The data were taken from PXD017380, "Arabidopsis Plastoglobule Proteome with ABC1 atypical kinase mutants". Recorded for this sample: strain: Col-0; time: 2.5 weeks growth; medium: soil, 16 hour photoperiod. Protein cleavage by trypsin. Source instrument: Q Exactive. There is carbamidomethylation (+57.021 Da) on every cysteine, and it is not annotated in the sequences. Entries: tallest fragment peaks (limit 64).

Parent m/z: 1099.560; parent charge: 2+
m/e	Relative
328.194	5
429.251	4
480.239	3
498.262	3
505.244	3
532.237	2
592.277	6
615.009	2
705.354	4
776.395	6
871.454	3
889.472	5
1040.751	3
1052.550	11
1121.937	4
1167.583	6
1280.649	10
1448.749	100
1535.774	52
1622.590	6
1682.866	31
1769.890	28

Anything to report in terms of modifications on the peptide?
None.

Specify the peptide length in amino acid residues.
The peptide has 21 residues.

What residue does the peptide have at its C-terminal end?
Residue: arginine (R).

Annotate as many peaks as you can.
505.244 [y5], 592.277 [y6 +S], 705.354 [y7 +L], 776.395 [y8 +A], 889.472 [y9 +L], 1052.550 [y10 +Y], 1167.583 [y11 +D], 1280.649 [y12 +L], 1448.749 [y14 +PA], 1535.774 [y15 +S], 1682.866 [y16 +F], 1769.890 [y17 +S], 328.194 [b3 +DVL], 871.454 [y9-H2O], 498.262 [b5-H2O]

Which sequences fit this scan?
{"DVLTSFSPALDYLALSTGDGR": "almost certain, 99%"}

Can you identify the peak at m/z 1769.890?
The peak at m/z 1769.890 belongs to y17, i.e. the last 17 residues (SFSPALDYLALSTGDGR), charge 1+.

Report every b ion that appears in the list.
b3.

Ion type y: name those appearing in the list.
y5, y6, y7, y8, y9, y10, y11, y12, y14, y15, y16 and y17.

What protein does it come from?
Small-subunit processome Utp12 domain-containing protein (AXX17_At5g10940, A0A178UCI2), residues 8 to 28 (not unique: other genes encoding it, 5).